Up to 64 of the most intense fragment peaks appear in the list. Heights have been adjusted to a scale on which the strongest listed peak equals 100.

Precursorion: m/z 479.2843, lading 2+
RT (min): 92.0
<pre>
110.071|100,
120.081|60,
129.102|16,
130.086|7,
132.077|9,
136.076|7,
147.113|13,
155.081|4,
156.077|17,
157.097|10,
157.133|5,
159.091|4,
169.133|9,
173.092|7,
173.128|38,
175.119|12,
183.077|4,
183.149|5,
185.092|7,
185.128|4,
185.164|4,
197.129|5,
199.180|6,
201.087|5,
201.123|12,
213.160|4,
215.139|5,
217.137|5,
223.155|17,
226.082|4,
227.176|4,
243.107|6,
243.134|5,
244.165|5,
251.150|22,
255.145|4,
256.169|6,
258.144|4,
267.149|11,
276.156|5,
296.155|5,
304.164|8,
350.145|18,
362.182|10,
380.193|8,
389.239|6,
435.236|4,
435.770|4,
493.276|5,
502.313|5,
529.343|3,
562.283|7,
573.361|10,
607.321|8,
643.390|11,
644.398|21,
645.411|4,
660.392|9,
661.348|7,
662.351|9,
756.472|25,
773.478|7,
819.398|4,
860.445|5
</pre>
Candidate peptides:
* EAIAALLEK, very likely
Chemical formula: C43H76N10O14
Theoretical neutral mass: 956.5542 Da
Mass error: -0.2 ppm
Matched intensity: 14%
Measured neutral mass: 956.554 Da
Residues the ladder does not order: E1-A2, A5-L6
Marked peaks: y1-18 (129.10), y1-17 (130.09), y1 (147.11), a2 (173.09), b2-18 (183.08), b2 (201.09), y2-18 (258.14), y2 (276.16), y3 (389.24), y5 (573.36), y6 (644.40)

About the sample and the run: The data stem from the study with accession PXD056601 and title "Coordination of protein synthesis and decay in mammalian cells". Sample organism: Mus musculus. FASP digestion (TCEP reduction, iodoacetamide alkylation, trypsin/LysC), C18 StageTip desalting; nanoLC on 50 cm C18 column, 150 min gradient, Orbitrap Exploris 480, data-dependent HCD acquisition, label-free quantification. The sample was digested using trypsin. Peptides were fragmented with HCD and the spectra were recorded on Orbitrap Exploris 480.